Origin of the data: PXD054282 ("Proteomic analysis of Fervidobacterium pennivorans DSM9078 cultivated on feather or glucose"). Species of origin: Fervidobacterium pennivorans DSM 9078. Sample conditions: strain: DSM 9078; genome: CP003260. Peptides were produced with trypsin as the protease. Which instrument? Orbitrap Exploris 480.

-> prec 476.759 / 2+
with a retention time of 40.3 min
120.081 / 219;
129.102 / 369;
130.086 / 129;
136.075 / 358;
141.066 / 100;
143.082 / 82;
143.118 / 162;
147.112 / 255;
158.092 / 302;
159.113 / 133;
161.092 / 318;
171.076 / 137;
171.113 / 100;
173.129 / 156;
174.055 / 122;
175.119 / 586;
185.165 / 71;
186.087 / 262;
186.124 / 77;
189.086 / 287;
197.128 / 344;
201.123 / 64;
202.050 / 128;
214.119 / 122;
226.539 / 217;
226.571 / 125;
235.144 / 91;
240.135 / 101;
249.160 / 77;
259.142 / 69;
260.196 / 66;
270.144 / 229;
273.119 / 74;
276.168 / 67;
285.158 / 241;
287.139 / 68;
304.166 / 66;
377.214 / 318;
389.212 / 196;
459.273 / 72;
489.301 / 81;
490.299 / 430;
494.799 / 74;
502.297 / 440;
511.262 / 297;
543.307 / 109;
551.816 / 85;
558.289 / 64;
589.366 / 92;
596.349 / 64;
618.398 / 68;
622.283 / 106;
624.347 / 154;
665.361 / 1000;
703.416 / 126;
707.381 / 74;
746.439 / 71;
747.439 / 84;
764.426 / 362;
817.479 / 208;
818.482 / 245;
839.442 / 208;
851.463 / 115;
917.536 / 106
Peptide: TSVYLVDR
How sure: very strong
Calculated monoisotopic mass: 951.5025 Da | From protein: Ribonuclease R (rnr, H9UB40) | Observed mass: 951.503 Da | Specificity: one end was not made by the enzyme
Fragment matches: y5 (665.361), y1 (175.119), y4 (502.297), y6 (764.426), immonium Y (136.075), a2 (161.092), y1-NH3 (158.092), b2 (189.086), b3-H2O (270.144), y3 (389.212), b2-H2O (171.076), y7 (851.463), y2-NH3 (273.119)